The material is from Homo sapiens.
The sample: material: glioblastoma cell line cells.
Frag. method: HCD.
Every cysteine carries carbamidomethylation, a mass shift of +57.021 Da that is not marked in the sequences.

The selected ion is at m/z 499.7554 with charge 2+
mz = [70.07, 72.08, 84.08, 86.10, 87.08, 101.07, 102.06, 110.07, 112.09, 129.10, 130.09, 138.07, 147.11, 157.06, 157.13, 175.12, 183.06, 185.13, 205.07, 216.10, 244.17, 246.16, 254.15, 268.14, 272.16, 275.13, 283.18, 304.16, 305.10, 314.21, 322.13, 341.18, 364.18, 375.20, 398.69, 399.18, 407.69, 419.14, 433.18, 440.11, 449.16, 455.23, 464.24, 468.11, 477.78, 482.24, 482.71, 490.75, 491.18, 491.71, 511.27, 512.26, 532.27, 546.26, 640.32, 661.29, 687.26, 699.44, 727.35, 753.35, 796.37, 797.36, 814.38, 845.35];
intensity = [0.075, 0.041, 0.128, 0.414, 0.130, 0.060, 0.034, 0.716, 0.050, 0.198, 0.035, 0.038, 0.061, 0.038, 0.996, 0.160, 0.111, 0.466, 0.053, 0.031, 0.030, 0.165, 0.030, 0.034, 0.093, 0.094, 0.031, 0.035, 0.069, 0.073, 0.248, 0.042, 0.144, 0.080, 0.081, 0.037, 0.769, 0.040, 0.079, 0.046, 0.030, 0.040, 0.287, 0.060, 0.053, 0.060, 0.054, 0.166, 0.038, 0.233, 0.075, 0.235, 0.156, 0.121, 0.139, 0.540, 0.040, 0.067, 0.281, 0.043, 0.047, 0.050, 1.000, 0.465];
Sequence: ALSSQHQ[Deamidated]AR, high
Backbone bonds with an ion: 8 of 8; Taxon: Homo sapiens; Order not shown by the fragments: none
Annotated peaks:
86.10 → imm L/I
101.07 → imm Q
110.07 → imm H
112.09 → imm R-NH3
157.13 → a2
175.12 → y1
185.13 → b2
216.10 → int. SQ
244.17 → a3
246.16 → y2
254.15 → b3-H2O
272.16 → b3
341.18 → b4-H2O
364.18 → y6²⁺
375.20 → y3
398.69 → y7-H2O²⁺
399.18 → y7-NH3²⁺
407.69 → y7²⁺
455.23 → y8-H2O²⁺
464.24 → y8²⁺
490.75 → parent-H2O²⁺
512.26 → y4
640.32 → y5
727.35 → y6
753.35 → b7
796.37 → y7-H2O
797.36 → y7-NH3
814.38 → y7